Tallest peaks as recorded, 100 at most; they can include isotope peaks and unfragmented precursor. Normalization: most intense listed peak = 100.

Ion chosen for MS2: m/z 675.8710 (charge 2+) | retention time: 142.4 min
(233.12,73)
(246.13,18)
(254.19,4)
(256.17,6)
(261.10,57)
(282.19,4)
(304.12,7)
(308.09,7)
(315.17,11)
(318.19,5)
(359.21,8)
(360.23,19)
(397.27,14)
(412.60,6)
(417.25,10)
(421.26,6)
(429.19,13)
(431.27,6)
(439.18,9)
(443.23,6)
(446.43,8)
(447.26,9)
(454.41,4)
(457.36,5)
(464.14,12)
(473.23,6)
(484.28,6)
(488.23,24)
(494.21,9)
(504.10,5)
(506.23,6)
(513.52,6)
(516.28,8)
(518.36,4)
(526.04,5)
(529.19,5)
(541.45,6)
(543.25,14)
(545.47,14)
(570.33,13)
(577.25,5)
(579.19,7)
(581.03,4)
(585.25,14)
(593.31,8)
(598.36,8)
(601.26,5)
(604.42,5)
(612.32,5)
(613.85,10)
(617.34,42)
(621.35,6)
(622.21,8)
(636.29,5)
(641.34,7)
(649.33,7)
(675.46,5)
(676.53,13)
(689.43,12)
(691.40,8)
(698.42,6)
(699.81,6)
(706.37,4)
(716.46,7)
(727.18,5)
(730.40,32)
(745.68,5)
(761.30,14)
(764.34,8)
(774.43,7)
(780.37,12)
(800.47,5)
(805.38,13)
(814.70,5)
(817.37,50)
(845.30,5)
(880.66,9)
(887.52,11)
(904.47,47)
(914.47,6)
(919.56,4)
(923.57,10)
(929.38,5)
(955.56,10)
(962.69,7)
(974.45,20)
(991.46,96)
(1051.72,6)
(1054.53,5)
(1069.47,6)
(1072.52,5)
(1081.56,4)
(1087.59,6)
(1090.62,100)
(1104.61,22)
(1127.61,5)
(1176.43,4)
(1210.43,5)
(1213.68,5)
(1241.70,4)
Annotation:
246.13 → y2 +AR
359.21 → y3 +I
488.23 → y4 +E
617.34 → y5 +E
730.40 → y6 +L
817.37 → y7 +S
904.47 → y8 +S
991.46 → y9 +S
1090.62 → y10 +V
261.10 → b2 +FI
360.23 → b3 +V
447.26 → b4 +S
621.35 → b6 +SS
800.47 → y7-17
887.52 → y8-17
1072.52 → y10-18
429.19 → b4-18
516.28 → b5-18
716.46 → b7-18
1087.59 → b10-18
233.12 → a2
506.23 → a5
706.37 → a7
974.45 → b9-18 or y9-17
Best hit: FIVSSSLEEIAR - near certain, 99%
Molecular formula: C60H99N15O20 | Precursor mass error: +6.2 ppm | Intensity explained: 54% | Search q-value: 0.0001 | Neutral mass: 1349.727 Da | Residues whose order the peaks leave open: F1-I2, A11-R12

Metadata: Species: Leishmania donovani. The sample: strain: HU3; material: promastigote cells; time: mid-logarithmic growth phase; medium: RPMI with 10% fetal bovine serum and hemin. Protease used: trypsin. The mass spectrometer was LTQ Orbitrap Velos. MS2 resolution: low (0.5 m/z tolerance).